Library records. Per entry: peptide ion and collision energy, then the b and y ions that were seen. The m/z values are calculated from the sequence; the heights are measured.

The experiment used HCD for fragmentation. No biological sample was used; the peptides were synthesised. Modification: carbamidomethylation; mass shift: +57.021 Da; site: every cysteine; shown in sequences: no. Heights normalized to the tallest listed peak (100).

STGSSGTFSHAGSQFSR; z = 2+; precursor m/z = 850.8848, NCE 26
756.845,100 "y15²⁺" | 752.369,83 "y7" | 889.427,62 "y8" | 976.460,56 "y9" | 681.331,55 "y6" |
684.818,54 "y13²⁺" | 1123.528,43 "y10" | 949.401,42 "b10" | 641.302,37 "y12²⁺" | 1020.438,35 "b11" |
1281.597,25 "y12" | 1077.460,23 "b12" | 612.791,22 "y11²⁺" | 807.369,19 "y16²⁺" | 1224.576,19 "y11" |
624.310,17 "y5"

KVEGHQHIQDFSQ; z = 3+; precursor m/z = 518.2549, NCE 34
586.794,100 "b10²⁺" | 147.076,82 "y1" | 529.281,27 "b9²⁺" | 703.844,24 "b12²⁺" | 660.328,20 "b11²⁺" |
408.709,17 "b7²⁺" | 234.108,15 "y2" | 465.251,15 "b8²⁺" | 816.411,12 "b7" | 929.495,11 "b8" |
551.294,8 "b5" | 679.352,5 "b6" | 228.171,4 "b2" | 357.213,2 "b3"

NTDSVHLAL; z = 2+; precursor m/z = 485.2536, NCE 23
754.409,100 "y7" | 216.098,50 "b2" | 639.382,28 "y6" | 132.102,23 "y1" | 419.706,19 "b8²⁺" |
203.139,18 "y2" | 428.232,16 "y8²⁺" | 855.457,16 "y8" | 453.282,14 "y4" | 838.405,14 "b8" |
384.188,11 "b7²⁺" | 767.368,8 "b7" | 552.350,7 "y5"

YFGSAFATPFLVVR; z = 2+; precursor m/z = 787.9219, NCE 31
1049.614,100 "y9" | 902.546,95 "y8" | 730.461,88 "y6" | 1264.705,74 "y12" | 831.509,71 "y7" |
1120.651,45 "y10" | 311.139,41 "b2" | 368.160,21 "b3" | 1207.683,15 "y11" | 526.230,11 "b5" |
274.187,9 "y2" | 175.119,8 "y1" | 373.256,8 "y3" | 455.193,8 "b4" | 673.298,5 "b6" |
744.335,4 "b7" | 486.340,3 "y4" | 1411.773,3 "y13" | 633.408,2 "y5" | 706.390,2 "y13²⁺" |
416.258,1 "y7²⁺" | 845.383,1 "b8"

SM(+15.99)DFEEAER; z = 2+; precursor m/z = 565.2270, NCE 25
895.379,100 "y7" | 235.075,43 "b2" | 633.284,32 "y5" | 780.352,28 "y6" | 350.102,22 "b3" |
504.241,20 "y4" | 375.199,13 "y3" | 521.711,13 "y8²⁺" | 175.119,7 "y1" | 497.170,7 "b4" |
304.162,5 "y2" | 626.213,4 "b5" | 755.255,2 "b6"

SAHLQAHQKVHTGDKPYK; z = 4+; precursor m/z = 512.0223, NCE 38
407.229,100 "y3" | 296.135,90 "b3" | 147.113,63 "y1" | 808.420,51 "y7" | 535.324,41 "y4" |
707.372,39 "y6" | 310.176,35 "y2" | 608.315,34 "b6" | 159.076,29 "b2" | 537.278,27 "b5" |
409.219,25 "b4" | 945.479,21 "y8" | 404.714,20 "y7²⁺" | 719.383,17 "y12²⁺" | 629.671,15 "y16³⁺" |
473.243,14 "y8²⁺" | 579.304,11 "b16³⁺" | 619.331,11 "b11²⁺" | 1044.547,11 "y9" | 650.854,10 "y11²⁺" |
745.374,10 "b7" | 583.985,9 "y15³⁺" | 650.351,9 "y5" | 875.473,9 "y15²⁺" | 373.191,8 "b7²⁺" |
501.267,8 "b9²⁺" | 755.879,8 "b14²⁺" | 354.190,7 "y6²⁺" | 754.902,7 "y13²⁺" | 1172.642,7 "y10" |
586.825,6 "y10²⁺" | 437.220,5 "b8²⁺" | 698.366,5 "b13²⁺"

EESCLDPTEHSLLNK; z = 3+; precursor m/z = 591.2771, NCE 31
519.783,100 "y9²⁺" | 577.296,43 "y10²⁺" | 633.838,25 "y11²⁺" | 1038.558,24 "y9" | 757.369,19 "y13²⁺" |
711.415,11 "y6" | 713.853,11 "y12²⁺" | 261.156,10 "y2" | 259.092,9 "b2" | 574.356,9 "y5" |
840.457,7 "y7" | 941.505,7 "y8" | 1153.585,7 "y10" | 147.113,6 "y1" | 374.240,5 "y3" |
471.256,5 "y8²⁺" | 1266.669,4 "y11" | 487.324,3 "y4" | 356.211,2 "y6²⁺" | 420.732,2 "y7²⁺"

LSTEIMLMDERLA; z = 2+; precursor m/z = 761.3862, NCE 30
978.475,100 "y8" | 847.434,60 "y7" | 734.350,55 "y6" | 488.283,45 "y4" | 1091.559,37 "y9" |
431.214,31 "b4" | 603.310,27 "y5" | 1220.601,13 "y10" | 201.123,11 "b2" | 359.240,9 "y3" |
1321.649,9 "y11" | 675.338,8 "b6" | 544.298,7 "b5" | 1408.681,7 "y12" | 302.171,3 "b3" |
203.139,2 "y2" | 1319.633,2 "b11" | 788.422,1 "b7"